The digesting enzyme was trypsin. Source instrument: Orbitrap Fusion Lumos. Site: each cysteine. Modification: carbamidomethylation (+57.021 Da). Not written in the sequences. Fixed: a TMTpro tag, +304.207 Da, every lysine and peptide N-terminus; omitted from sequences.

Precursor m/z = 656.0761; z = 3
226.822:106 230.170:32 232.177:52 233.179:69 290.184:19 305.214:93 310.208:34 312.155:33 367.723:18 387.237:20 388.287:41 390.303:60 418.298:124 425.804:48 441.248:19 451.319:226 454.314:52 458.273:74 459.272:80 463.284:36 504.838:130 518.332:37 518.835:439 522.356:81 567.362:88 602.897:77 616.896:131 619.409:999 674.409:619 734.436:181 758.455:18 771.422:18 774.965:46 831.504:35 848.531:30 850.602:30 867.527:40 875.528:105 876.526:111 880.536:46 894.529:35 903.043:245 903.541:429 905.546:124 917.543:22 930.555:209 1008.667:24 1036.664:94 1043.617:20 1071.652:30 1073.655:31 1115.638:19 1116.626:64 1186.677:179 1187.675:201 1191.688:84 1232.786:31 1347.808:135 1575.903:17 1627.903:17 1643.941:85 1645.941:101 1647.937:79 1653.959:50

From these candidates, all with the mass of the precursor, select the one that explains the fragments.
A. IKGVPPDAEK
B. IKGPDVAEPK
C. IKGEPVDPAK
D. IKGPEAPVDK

C, namely IKGEPVDPAK. Totals of matched b and y ions: 8 for A, 8 for B, 21 for C and 9 for D.

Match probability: 99%
Ion assignments:
whole tag: 305.21
y3++: 310.21
PVD internal: 312.16
y4++: 367.72
a1: 390.30
b1: 418.30
b2++: 425.80
y1: 451.32
b3++: 454.31
b4++: 518.84
y2: 522.36
b5++: 567.36
b6++: 616.90
y3: 619.41
b7++: 674.41
y4: 734.44
b9++: 758.46
y9++: 774.97
b2: 850.60
y6: 930.56
a4: 1008.67
b4: 1036.66
y8: 1116.63
b6: 1232.79
b7: 1347.81